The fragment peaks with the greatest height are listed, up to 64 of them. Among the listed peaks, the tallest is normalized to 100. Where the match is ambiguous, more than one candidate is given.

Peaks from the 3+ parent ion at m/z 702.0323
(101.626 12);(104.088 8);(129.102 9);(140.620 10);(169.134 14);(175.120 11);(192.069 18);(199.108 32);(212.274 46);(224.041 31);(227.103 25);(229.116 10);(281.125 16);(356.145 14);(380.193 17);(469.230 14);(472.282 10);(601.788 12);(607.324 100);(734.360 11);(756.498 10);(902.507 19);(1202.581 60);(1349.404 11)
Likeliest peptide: E(+14.02)HVINPVVPEELIDEETK
Chance of being right: 0.40
Measured neutral mass: 2103.075 Da
Fragment annotation: y1-H2O (129.10), int. PE-CO (199.11), int. PE (227.10), b2 (281.13), int. PEE (356.15), b3 (380.19), int. PEEL (469.23), y10++ (601.79), b5 (607.32), y6 (734.36), b8 (902.51), y10 (1202.58)

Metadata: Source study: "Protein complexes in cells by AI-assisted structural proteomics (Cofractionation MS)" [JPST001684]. Sample species: Bacillus subtilis subsp. subtilis str. 168. Recorded for this sample: strain: 168. Cleaved with trypsin. Measured on Q Exactive.